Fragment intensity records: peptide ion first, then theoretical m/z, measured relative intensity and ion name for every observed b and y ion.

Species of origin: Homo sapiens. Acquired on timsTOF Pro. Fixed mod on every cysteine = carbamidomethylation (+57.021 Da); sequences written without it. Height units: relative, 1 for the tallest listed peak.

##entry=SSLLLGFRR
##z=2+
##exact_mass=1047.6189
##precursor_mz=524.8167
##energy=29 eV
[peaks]
288.155/0.581 = b3, 401.239/0.624 = b4, 514.324/0.452 = b5,
535.310/1.000 = y4, 571.345/0.290 = b6, 648.394/0.516 = y5,
761.478/0.452 = y6, 874.562/0.097 = y7
END

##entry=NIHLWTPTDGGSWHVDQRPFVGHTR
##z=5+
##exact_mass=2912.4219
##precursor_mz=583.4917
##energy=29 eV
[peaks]
332.682/0.634 = b5 2+, 365.193/0.268 = b3, 407.222/1.000 = y7 2+,
470.247/0.324 = y4, 478.277/0.507 = b4, 549.302/0.521 = y9 2+,
656.349/0.803 = y11 2+, 664.357/0.563 = b5, 724.879/0.563 = y12 2+,
765.404/0.141 = b6, 813.437/0.352 = y7, 889.945/0.521 = y15 2+,
918.456/0.958 = y16 2+, 975.970/0.282 = y17 2+, 1026.493/0.521 = y18 2+,
1279.607/0.127 = b12
END

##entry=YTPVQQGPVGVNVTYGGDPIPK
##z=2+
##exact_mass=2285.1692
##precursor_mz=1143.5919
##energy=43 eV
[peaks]
265.118/0.139 = b2, 362.171/0.139 = b3, 454.302/0.903 = y4,
589.298/0.847 = b5, 683.372/1.000 = y7, 717.357/0.778 = b6,
846.436/0.389 = y8, 947.483/0.708 = y9, 970.499/0.792 = b9,
1126.589/0.389 = b11, 1160.595/0.167 = y11, 1316.684/0.292 = y13,
1339.700/0.403 = b13, 1512.806/0.264 = y15, 1569.827/0.514 = y16,
1697.886/0.167 = y17
END